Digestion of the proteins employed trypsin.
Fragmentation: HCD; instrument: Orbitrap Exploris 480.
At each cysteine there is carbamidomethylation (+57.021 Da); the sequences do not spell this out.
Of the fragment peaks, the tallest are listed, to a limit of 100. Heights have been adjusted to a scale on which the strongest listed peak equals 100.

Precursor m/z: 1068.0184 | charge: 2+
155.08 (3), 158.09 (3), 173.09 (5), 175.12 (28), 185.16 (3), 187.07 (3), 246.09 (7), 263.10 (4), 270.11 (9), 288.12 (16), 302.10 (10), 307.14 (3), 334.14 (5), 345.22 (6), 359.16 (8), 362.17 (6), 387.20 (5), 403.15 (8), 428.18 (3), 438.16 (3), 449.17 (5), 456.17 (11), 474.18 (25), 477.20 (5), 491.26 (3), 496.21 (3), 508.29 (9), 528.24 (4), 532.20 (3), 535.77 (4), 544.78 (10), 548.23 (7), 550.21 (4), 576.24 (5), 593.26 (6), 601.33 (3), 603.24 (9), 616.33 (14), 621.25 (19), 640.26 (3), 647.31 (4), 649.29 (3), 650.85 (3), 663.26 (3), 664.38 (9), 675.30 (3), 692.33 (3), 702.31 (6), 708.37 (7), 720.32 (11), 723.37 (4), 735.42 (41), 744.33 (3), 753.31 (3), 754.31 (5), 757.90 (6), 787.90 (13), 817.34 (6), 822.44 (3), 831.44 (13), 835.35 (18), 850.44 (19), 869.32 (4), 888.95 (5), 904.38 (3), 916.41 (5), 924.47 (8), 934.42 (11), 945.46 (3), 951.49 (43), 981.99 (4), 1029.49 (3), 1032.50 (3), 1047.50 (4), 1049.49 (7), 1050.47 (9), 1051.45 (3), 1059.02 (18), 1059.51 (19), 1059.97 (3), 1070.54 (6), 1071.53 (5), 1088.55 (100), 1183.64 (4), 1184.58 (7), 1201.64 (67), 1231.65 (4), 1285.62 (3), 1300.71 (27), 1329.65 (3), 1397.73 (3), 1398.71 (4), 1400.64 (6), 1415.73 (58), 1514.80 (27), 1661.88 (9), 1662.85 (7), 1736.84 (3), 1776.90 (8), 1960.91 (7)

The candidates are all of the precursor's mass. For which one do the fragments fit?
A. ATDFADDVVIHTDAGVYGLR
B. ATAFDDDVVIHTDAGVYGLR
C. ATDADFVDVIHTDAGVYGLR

Best fit: C
b and y ions matched to peaks: 28 for A, 26 for B and 34 for C.

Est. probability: 0.90
Fragment ions: 155.08 is b2-H2O, 158.09 is y1-NH3, 173.09 is b2, 175.12 is y1, 187.07 is internal-DA, 263.10 is internal-DF, 270.11 is b3-H2O, 288.12 is b3, 302.10 is internal-DAD, 334.14 is internal-ADF, 345.22 is y3, 359.16 is b4, 362.17 is internal-DFV, 403.15 is internal-TDAD, 449.17 is internal-DADF, 456.17 is b5-H2O, 474.18 is b5, 477.20 is internal-DFVD, 491.26 is y4-NH3, 508.29 is y4, 535.77 is y10-H2O++, 544.78 is y10++, 593.26 is a6, 601.33 is y11++, 603.24 is b6-H2O, 621.25 is b6, 650.85 is y12++, 664.38 is y6, 692.33 is a7, 702.31 is b7-H2O, 708.37 is y13++, 720.32 is b7, 735.42 is y7, 757.90 is y14++, 817.34 is b8-H2O, 822.44 is y15-H2O++, 831.44 is y15++, 835.35 is b8, 850.44 is y8, 888.95 is y16++, 916.41 is b9-H2O, 924.47 is y17++, 934.42 is b9, 951.49 is y9, 981.99 is y18++, 1029.49 is b10-H2O, 1047.50 is b10, 1059.02 is prec-H2O++, 1059.51 is prec-NH3++, 1070.54 is y10-H2O, 1071.53 is y10-NH3, 1088.55 is y10, 1201.64 is y11, 1285.62 is b12, 1300.71 is y12, 1397.73 is y13-H2O, 1398.71 is y13-NH3, 1400.64 is b13, 1415.73 is y13, 1514.80 is y14, 1661.88 is y15, 1776.90 is y16